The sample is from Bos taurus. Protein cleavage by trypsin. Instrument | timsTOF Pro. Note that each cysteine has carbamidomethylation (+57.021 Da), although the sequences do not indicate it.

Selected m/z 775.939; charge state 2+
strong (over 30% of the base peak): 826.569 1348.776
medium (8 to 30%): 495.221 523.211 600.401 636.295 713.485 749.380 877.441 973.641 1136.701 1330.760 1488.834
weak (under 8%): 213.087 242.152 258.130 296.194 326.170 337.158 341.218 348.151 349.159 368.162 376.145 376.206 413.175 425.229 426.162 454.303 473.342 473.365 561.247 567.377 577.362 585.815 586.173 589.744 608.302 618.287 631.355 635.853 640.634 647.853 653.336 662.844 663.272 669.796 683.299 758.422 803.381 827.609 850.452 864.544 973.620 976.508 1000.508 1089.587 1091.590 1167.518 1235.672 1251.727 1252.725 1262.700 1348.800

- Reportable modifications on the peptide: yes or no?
  No.

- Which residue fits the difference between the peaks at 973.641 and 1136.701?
  The gap equals 163.060 and corresponds to tyrosine (Y), which has a residue mass of 163.063.

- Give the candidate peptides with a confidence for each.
  TTPDYFLLQVLLK, probability 99%

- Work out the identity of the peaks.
  * 1348.78 = y11+
* 826.57 = y7+
* 1136.70 = y9+
* 713.49 = y6+
* 973.64 = y8+
* 636.30 = int PDYFL
* 523.21 = int PDYF
* 600.40 = y5+
* 749.38 = int PDYFLL
* 1330.76 = y11-H2O+
* 376.15 = int PDY
* 213.09 = int PD
* 426.16 = int DYF
* 1252.73 = y10+ iso1
* 1251.73 = y10+
* 341.22 = int LQV

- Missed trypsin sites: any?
  Missed cleavages: none.

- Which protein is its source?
  SUMO-activating enzyme subunit 1 (SAE1, A2VE14), residues 236 to 248.